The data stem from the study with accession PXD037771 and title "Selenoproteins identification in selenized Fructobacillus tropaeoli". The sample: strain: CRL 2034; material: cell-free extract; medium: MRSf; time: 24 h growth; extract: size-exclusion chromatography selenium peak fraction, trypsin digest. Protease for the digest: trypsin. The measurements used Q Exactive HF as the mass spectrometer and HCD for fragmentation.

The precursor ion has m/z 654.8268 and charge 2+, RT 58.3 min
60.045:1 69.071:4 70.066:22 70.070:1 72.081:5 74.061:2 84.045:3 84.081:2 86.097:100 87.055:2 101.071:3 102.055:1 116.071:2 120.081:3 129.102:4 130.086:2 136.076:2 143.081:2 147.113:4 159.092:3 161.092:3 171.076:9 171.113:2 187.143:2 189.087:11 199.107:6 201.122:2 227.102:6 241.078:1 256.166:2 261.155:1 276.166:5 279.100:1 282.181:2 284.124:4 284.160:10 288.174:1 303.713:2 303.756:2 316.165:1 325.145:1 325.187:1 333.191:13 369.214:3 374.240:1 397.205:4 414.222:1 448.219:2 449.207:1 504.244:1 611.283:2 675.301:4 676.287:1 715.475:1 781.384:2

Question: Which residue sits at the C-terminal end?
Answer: K, that is, lysine.

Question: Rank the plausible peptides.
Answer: STIPEGLYDWK 99%

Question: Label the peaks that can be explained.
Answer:
60.045 a1
70.066 imm P
74.061 imm T
84.045 imm E-H2O
84.081 imm K-NH3
86.097 imm L/I
102.055 imm E
129.102 y1-H2O
130.086 y1-NH3
136.076 imm Y
147.113 y1
159.092 imm W
161.092 a2
171.076 b2-H2O
171.113 internal GL
189.087 b2
199.107 internal PE-CO
227.102 internal PE
284.124 internal PEG
284.160 b3-H2O
316.165 y2-NH3
333.191 y2
397.205 internal IPEG
448.219 y3
504.244 y8 2+
611.283 y4
675.301 internal PEGLYD
781.384 y6

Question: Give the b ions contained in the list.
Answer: b2.

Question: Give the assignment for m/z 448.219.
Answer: The signal at m/z 448.219 is annotated y3: the last 3 residues (DWK), charge 1+.

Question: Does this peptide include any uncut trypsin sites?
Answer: Missed cleavages: none.

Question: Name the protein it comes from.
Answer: Ribonucleoside-diphosphate reductase (FTRO_0060910, A0A3F3H4H7), residues 663 to 673.